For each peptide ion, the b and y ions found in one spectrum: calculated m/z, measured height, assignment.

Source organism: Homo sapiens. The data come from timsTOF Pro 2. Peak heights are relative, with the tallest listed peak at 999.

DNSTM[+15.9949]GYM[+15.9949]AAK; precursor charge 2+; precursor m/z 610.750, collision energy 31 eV
218.150 851 y2
230.077 688 b2
289.187 702 y3
317.109 419 b3
418.157 310 b4
436.222 500 y4
565.192 162 b5
599.286 742 y5
656.307 851 y6
803.343 540 y7
904.390 999 y8
991.422 135 y9

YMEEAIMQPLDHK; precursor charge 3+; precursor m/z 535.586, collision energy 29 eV
284.172 728 y2
295.111 367 b2
305.171 672 y5++
399.199 367 y3
424.154 384 b3
512.283 181 y4
526.781 265 y9++
553.196 327 b4
591.303 480 y10++
609.336 999 y5
624.233 480 b5
721.344 429 y12++
737.317 198 b6
737.394 113 y6
868.358 231 b7
868.435 395 y7

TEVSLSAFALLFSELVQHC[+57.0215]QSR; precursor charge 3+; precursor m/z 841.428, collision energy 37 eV
231.098 608 b2
417.198 608 b4
835.420 673 b8
1019.541 890 b10
1053.544 554 y18++
1097.060 999 y19++
1146.594 119 y20++

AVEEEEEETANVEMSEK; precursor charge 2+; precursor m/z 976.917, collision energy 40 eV
276.155 444 y2
300.155 684 b3
363.187 740 y3
429.198 943 b4
494.228 647 y4
558.241 740 b5
623.271 426 y5
687.283 481 b6
722.339 204 y6
816.326 185 b7
907.419 999 y8
945.368 185 b8
1046.416 444 b9
1117.453 389 b10
1266.552 666 y11

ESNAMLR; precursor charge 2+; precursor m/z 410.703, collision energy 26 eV
217.082 254 b2
288.203 412 y2
331.125 105 b3
402.162 324 b4
419.243 902 y3
490.281 727 y4
604.324 999 y5
691.356 228 y6

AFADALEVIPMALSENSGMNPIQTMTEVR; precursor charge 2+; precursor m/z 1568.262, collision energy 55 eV
274.187 653 y2
403.230 307 y3
476.214 704 b5
504.278 128 y4
589.298 577 b6
635.318 256 y5
718.341 307 b7
736.366 128 y6
817.409 538 b8
864.424 295 y7
930.493 999 b9
1074.561 551 y9
1158.586 320 b11
1188.604 269 y10
1463.698 295 y13

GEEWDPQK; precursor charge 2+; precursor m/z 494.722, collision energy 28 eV
275.171 195 y2
316.114 767 b3
372.224 999 y3
487.251 304 y4
502.193 188 b4
617.220 246 b5
673.330 470 y5
802.373 246 y6

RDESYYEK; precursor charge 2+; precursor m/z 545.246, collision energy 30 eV
276.155 999 y2
439.219 489 y3
488.210 449 b4
651.273 938 b5
689.314 510 y5
814.337 224 b6
818.357 428 y6
933.384 958 y7
943.379 510 b7

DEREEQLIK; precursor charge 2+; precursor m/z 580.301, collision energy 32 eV
245.077 357 b2
260.197 143 y2
373.281 84 y3
530.221 311 b4
659.263 448 b5
759.425 227 y6
787.322 999 b6
900.406 214 b7
1013.490 298 b8

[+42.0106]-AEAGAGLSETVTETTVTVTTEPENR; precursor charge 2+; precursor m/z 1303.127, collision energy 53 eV
243.098 144 b2
289.162 144 y2
314.135 180 b3
371.156 291 b4
418.204 69 y3
442.193 72 b5
499.215 429 b6
515.257 999 y4
612.299 449 b7
644.300 259 y5
699.331 177 b8
745.348 275 y6
828.373 118 b9
846.395 661 y7
929.421 72 b10
945.464 121 y8
1028.490 69 b11
1046.511 229 y9
1129.537 39 b12
1145.580 36 y10
1246.627 75 y11
1258.580 43 b13
1347.675 69 y12
1359.627 75 b14
1476.718 39 y13

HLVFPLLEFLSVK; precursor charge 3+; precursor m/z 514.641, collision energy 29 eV
246.181 211 y2
251.150 295 b2
297.674 224 b5++
333.213 391 y3
350.219 192 b3
446.297 423 y4
475.279 243 b8++
497.287 999 b4
593.366 378 y5
594.340 173 b5
707.424 807 b6
722.408 295 y6
820.508 403 b7
835.492 263 y7
948.576 70 y8

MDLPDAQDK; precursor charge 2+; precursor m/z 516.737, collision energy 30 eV
247.075 159 b2
262.140 72 y2
360.159 50 b3
390.198 180 y3
457.212 170 b4
461.235 429 y4
576.262 375 y5
673.315 999 y6
786.399 252 y7
901.426 151 y8